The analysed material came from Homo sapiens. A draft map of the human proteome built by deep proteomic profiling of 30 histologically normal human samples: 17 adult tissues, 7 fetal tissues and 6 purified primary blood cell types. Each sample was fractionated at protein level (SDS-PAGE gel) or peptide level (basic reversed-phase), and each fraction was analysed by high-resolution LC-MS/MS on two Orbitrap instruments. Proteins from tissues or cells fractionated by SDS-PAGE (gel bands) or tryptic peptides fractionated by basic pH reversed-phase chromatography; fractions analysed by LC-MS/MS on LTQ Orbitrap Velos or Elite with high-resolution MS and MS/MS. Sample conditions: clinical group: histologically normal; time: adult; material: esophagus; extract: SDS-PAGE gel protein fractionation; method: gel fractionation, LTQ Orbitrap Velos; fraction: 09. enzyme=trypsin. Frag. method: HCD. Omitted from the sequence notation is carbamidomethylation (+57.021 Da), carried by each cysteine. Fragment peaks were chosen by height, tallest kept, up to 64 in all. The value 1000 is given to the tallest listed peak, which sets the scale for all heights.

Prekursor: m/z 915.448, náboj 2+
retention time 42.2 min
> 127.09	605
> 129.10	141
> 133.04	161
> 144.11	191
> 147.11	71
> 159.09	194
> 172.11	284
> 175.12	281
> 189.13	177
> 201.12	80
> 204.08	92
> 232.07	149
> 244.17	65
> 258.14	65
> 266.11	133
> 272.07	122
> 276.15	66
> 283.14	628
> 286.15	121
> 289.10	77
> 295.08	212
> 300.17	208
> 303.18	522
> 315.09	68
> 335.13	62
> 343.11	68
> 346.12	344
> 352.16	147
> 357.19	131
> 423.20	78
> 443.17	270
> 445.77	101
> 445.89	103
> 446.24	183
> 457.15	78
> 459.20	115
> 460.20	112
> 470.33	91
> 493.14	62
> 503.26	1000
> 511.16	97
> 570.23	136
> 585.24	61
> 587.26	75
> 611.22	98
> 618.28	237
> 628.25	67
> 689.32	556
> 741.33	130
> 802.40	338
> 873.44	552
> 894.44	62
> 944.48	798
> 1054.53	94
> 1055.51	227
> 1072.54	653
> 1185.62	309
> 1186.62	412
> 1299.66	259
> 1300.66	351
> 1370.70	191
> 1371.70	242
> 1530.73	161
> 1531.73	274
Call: [Carbamyl]-KQCANLQAAIADAEQR
Posterior probability: 99%
Modified residues: carbamylation on the N-terminus; Calculated mass: 1828.8850 Da; Matched intensity: 74%; Bonds covered: 14 of 15
Fragment annotation:
m/z 133.04: immonium C(cam)
m/z 144.11: a1
m/z 172.11: b1
m/z 175.12: y1
m/z 204.08: int. CA-CO
m/z 232.07: int. CA
m/z 283.14: b2-NH3
m/z 286.15: y2-NH3
m/z 289.10: int. QC
m/z 300.17: b2
m/z 303.18: y2
m/z 346.12: int. CAN
m/z 443.17: b3-NH3
m/z 459.20: int. CANL
m/z 460.20: b3
m/z 503.26: y4
m/z 618.28: y5
m/z 628.25: b5-NH3
m/z 689.32: y6
m/z 741.33: b6-NH3
m/z 802.40: y7
m/z 873.44: y8
m/z 944.48: y9
m/z 1054.53: y10-H2O
m/z 1055.51: y10-NH3
m/z 1072.54: y10
m/z 1185.62: y11
m/z 1186.62: y11 isotope
m/z 1299.66: y12
m/z 1300.66: y12 isotope
m/z 1370.70: y13
m/z 1371.70: y13 isotope
m/z 1530.73: y14
m/z 1531.73: y14 isotope